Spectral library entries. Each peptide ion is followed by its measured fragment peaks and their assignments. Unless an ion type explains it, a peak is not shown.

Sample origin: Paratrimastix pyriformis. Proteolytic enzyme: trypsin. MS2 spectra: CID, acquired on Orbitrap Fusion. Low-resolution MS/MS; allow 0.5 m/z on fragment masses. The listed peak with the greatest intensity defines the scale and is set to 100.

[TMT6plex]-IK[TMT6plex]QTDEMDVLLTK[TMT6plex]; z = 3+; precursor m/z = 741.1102
376.22 11 y1
477.35 26 y2
478.37 7 y2 isotope
523.05 36 b5++
590.40 27 y3
591.45 9 y3 isotope
652.81 8 b7++
701.76 11 b8-H2O++ or b8-NH3++
703.47 21 y4
704.57 8 y4 isotope
710.73 100 b8++
760.14 49 b9++
802.56 15 y5
803.66 8 y5 isotope
816.84 68 b10++
872.93 9 b11++
917.62 3 y6
1048.62 4 y7
1049.73 2 y7 isotope
1177.74 6 y8
1178.85 3 y8 isotope
Certainty: almost certain

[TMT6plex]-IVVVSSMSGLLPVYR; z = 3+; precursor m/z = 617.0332
338.19 4 y2
442.36 3 b2
464.44 14 b7-H2O++
473.53 16 b7++
516.83 18 b8++
534.26 100 y4
535.29 35 y4 isotope
536.48 45 b9-H2O++
541.47 7 b3
545.46 19 b9++
593.06 9 b10-H2O++
601.66 38 b10++
605.49 11 y11++
640.42 11 b4
641.43 4 b4 isotope
647.36 37 y5
648.39 13 y5 isotope
658.66 97 b11++
709.57 2 b5-H2O
756.41 2 b13++
760.40 10 y6
796.53 8 b6-H2O
797.46 4 b6-H2O isotope
814.53 7 b6
815.47 2 b6 isotope
817.50 12 y7
904.59 12 y8
905.51 7 y8 isotope
1089.70 4 b9
1090.67 3 b9 isotope
Certainty: almost certain

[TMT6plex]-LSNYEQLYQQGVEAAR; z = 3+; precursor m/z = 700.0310
246.29 8 y2
317.32 17 y3
418.92 18 b5++
429.62 6 y8++
430.29 4 b2
446.23 45 y4
447.22 13 y4 isotope
482.88 24 b6++
511.07 12 y9++
539.43 100 b7++
544.27 8 b3
545.25 11 y5
568.06 12 y10++
602.28 63 y6
603.28 22 y6 isotope
620.99 59 b8++
631.78 8 y11++
679.41 7 a4
685.25 9 b9++
707.45 10 b4
713.25 7 y7-NH3
730.31 43 y7
739.86 7 b10-H2O++
748.75 19 b10++
777.66 71 b11++ or y13++
827.24 74 b12++
836.44 15 b5
837.47 6 b5 isotope
841.43 7 y8-NH3
858.38 40 y8
859.50 20 y8 isotope
891.65 18 b13++
927.34 30 b14++
964.51 34 b6
1021.52 22 y9
1022.49 15 y9 isotope
1077.56 38 b7
1078.60 27 b7 isotope
1240.72 18 b8
Certainty: almost certain

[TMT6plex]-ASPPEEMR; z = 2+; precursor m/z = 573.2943
175.19 6 y1
273.25 6 a1
289.14 7 y2-NH3
301.30 14 b1
306.22 72 y2
360.26 6 a2
370.27 2 b2-H2O
388.32 27 b2
435.25 23 y3
467.29 2 b3-H2O
485.31 3 b3
661.31 3 y5
711.38 34 b5
712.50 3 b5 isotope
758.32 27 y6
759.38 3 y6 isotope
840.48 100 b6
845.32 21 y7
846.47 2 y7 isotope
971.54 13 b7
Certainty: almost certain

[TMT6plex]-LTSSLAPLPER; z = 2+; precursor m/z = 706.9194
315.23 15 a1
343.31 28 b1
384.23 32 y3-NH3
401.30 16 y3
444.26 15 b2
531.37 12 b3
594.32 15 y5-NH3
611.43 55 y5
618.53 31 b4
682.35 26 y6
683.27 6 y6 isotope
697.94 55 precursor-H2O++
713.48 10 b5-H2O
731.38 38 b5
774.55 6 a6
795.50 15 y7
802.50 100 b6
882.48 15 y8
883.56 5 y8 isotope
899.60 9 b7
969.54 29 y9
984.70 7 a8
1012.73 59 b8
1070.73 87 y10
1238.86 22 b10
Certainty: almost certain